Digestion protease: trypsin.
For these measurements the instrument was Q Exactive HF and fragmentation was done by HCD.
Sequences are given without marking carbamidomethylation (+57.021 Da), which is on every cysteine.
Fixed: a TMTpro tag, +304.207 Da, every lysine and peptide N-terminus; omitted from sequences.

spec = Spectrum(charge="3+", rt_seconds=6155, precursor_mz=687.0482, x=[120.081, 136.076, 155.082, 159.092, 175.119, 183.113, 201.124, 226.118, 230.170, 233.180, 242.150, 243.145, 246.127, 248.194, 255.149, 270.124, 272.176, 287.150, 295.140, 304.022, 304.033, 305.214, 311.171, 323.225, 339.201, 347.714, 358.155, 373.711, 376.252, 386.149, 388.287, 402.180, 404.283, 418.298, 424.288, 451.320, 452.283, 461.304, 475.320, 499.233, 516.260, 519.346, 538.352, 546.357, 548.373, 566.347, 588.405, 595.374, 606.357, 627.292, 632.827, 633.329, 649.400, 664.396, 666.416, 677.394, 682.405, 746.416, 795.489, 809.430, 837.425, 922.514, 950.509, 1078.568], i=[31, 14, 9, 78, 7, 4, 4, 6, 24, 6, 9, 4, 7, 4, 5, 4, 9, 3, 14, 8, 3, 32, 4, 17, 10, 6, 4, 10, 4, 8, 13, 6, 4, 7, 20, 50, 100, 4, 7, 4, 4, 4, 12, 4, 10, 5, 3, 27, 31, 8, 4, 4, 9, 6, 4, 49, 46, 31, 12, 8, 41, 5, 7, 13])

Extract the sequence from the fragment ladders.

For precursor m/z 687.0482 and charge 3+: neutral mass 2058.123 Da.

y-ion series, C-terminus onward, starting at 19.018 (water plus a proton):
y1 451.320: +432.302 = K(+304.21)
y2 538.352: +87.032 = S
y3 595.374: +57.022 = G
y4 682.405: +87.031 = S
y5 795.489: +113.084 = L/I
The last y ion falls 1263.64 short of MH+, which corresponds to an unresolved gap

b ladder as read from the N-terminus, with a proton (1.007) as the base:
b1 452.283: +451.276 = F with the terminal +304.21
b3 606.357: +154.074 = possibly G + P (order not shown)
b4 677.394: +71.037 = A
b5 837.425: +160.031 = C(+57.02)
b6 950.509: +113.084 = L/I
b7 1078.568: +128.059 = Q

From b 1078.568, y 795.489 and the neutral mass: 186.08 = W

Sequence with mass gaps: F{154.074}ACLQWLSGSK. Mass does not tell L from I, so L stands for either.

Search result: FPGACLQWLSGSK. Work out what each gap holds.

PG accounts for the 154.074 gap (calc. 154.074).
The whole peptide comes to 2058.122 Da, against 2058.123 measured.

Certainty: 99%
What each peak is:
* 452.283 = b1
* 159.092 = imm. W
* 451.320 = y1
* 677.394 = b4
* 682.405 = y4
* 837.425 = b5
* 305.214 = cleaved tag
* 120.081 = imm. F
* 606.357 = b3
* 595.374 = y3
* 424.288 = a1
* 1078.568 = b7
* 795.489 = y5
* 538.352 = y2
* 242.150 = int. LQ
* 649.400 = a4
* 155.082 = int. PG
* 627.292 = int. PGACLQ
* 386.149 = int. PGAC
* 809.430 = a5
* 950.509 = b6
* 226.118 = int. PGA
* 402.180 = int. CLQ
* 664.396 = y4-H2O
* 922.514 = a6
* 201.124 = int. LS
* 499.233 = int. PGACL
* 183.113 = int. LS-H2O